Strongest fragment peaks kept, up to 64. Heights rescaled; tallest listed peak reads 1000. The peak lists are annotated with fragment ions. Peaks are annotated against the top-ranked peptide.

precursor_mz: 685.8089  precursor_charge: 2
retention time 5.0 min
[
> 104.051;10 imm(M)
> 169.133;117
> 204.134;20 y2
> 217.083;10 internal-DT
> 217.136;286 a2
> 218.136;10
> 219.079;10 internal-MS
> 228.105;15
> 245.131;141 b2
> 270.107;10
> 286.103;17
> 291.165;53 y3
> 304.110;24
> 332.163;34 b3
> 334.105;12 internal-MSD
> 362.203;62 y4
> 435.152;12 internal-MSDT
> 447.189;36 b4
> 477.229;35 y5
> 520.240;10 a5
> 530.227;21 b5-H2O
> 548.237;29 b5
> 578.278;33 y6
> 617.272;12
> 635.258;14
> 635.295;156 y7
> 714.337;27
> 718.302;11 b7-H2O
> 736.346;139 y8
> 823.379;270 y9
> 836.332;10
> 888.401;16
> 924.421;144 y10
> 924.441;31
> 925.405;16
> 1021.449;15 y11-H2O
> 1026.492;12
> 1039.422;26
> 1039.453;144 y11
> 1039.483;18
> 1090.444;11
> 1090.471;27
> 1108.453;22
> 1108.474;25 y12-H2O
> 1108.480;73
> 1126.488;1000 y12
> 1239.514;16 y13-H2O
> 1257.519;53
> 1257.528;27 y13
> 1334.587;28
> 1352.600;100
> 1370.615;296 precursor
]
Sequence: LMSDTSTGTDASGK
Confidence: secure, 99%
Competing matches: none
Modifications: none
Formula: C53H91N15O25S
Precursor error: +0.1 ppm
Bonds covered: 12 of 13
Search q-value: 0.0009
Source protein: Flagellar hook-associated protein 2 (fliD, A0AAW4DSK9)
Taxon: Pseudomonas syringae
Stretches of unproven order: G13-K14

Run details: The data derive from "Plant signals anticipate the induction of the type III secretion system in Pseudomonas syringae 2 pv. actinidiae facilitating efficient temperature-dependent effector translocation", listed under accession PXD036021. The sample is from Pseudomonas syringae. Digestion protease: trypsin. The peptides were measured on TripleTOF 5600.